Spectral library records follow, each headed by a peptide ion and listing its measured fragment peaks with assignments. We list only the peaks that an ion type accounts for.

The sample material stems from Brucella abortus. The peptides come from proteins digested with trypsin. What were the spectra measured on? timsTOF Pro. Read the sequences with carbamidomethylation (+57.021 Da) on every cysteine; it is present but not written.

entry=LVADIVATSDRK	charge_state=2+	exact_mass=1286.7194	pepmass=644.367
| ProductMz | I(rel) | Ion |
| --- | --- | --- |
| 272.163 | 4 | VAT internal |
| 371.228 | 4 | a4+ |
| 388.720 | 3 | y7++ |
| 399.223 | 12 | b4+ |
| 484.317 | 3 | a5+ |
| 494.304 | 3 | b5-H2O+ |
| 505.269 | 14 | y4+ |
| 512.306 | 10 | b5+ |
| 587.828 | 3 | y11++ |
| 606.320 | 11 | y5+ |
| 611.387 | 5 | b6+ |
| 635.355 | 9 | prec-H2O++ |
| 659.353 | 2 | y6-H2O+ |
| 677.356 | 47 | y6+ |
| 758.406 | 9 | y7-H2O+ |
| 776.430 | 37 | y7+ |
| 889.509 | 10 | y8+ |
| 1004.543 | 8 | y9+ |
| 1075.578 | 22 | y10+ |
| 1287.725 | 100 | prec+ |
//
Confidence: 99%

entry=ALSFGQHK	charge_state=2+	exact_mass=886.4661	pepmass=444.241
| ProductMz | I(rel) | Ion |
| --- | --- | --- |
| 284.170 | 11 | y2+ |
| 395.209 | 11 | y3-NH3+ |
| 408.721 | 5 | y7++ |
| 451.241 | 5 | y4-H2O+ |
| 452.224 | 4 | y4-NH3+ |
| 469.253 | 43 | y4+ |
| 470.211 | 7 | FGQH internal |
| 616.318 | 11 | y5+ |
| 685.347 | 4 | y6-H2O+ |
| 703.352 | 100 | y6+ |
| 798.427 | 9 | y7-H2O+ |
//
Confidence: 99%

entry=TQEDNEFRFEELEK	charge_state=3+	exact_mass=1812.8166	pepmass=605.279
| ProductMz | I(rel) | Ion |
| --- | --- | --- |
| 230.115 | 8 | b2+ |
| 258.144 | 3 | y2-H2O+ |
| 474.185 | 5 | b4+ |
| 475.751 | 3 | y7++ |
| 518.284 | 3 | y4+ |
| 549.283 | 7 | y8++ |
| 647.323 | 2 | y5+ |
| 648.783 | 2 | b10++ |
| 670.827 | 13 | y10++ |
| 700.240 | 2 | b6-NH3+ |
| 728.342 | 14 | y11++ |
| 848.382 | 31 | y13-NH3++ |
| 1566.706 | 10 | y12-H2O+ |
| 1584.719 | 100 | y12+ |
| 1694.765 | 24 | y13-H2O+ |
| 1712.773 | 13 | y13+ |
| 1813.822 | 51 | prec+ |
//
Confidence: 99%

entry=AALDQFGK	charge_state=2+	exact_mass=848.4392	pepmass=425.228
| ProductMz | I(rel) | Ion |
| --- | --- | --- |
| 229.117 | 5 | LD internal |
| 244.094 | 11 | DQ internal |
| 333.190 | 4 | y3-H2O+ |
| 351.203 | 51 | y3+ |
| 391.162 | 3 | DQF internal |
| 461.250 | 9 | y4-H2O+ |
| 462.232 | 16 | y4-NH3+ |
| 479.263 | 24 | y4+ |
| 504.243 | 5 | LDQF internal |
| 577.256 | 5 | y5-NH3+ |
| 594.287 | 95 | y5+ |
| 707.373 | 100 | y6+ |
| 778.406 | 24 | y7+ |
//
Confidence: 99%

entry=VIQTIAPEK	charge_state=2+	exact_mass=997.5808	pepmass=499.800
| ProductMz | I(rel) | Ion |
| --- | --- | --- |
| 341.225 | 5 | b3+ |
| 373.211 | 37 | y3+ |
| 384.720 | 18 | y7-H2O++ |
| 424.254 | 8 | b4-H2O+ |
| 557.331 | 7 | y5+ |
| 658.378 | 17 | y6+ |
| 768.428 | 10 | y7-H2O+ |
| 769.415 | 12 | y7-NH3+ |
| 786.436 | 100 | y7+ |
//
Confidence: 99%

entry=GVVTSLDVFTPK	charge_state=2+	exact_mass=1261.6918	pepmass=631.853
| ProductMz | I(rel) | Ion |
| --- | --- | --- |
| 244.165 | 11 | y2+ |
| 256.163 | 6 | b3+ |
| 316.149 | 6 | SLD internal |
| 339.203 | 9 | b4-H2O+ |
| 345.214 | 21 | y3+ |
| 357.215 | 4 | b4+ |
| 426.234 | 6 | b5-H2O+ |
| 492.289 | 5 | y4+ |
| 539.321 | 4 | b6-H2O+ |
| 594.334 | 5 | y11-H2O++ |
| 672.363 | 4 | b7+ |
| 706.377 | 53 | y6+ |
| 819.452 | 15 | y7+ |
| 906.497 | 100 | y8+ |
| 1007.545 | 53 | y9+ |
| 1106.608 | 23 | y10+ |
//
Confidence: 99%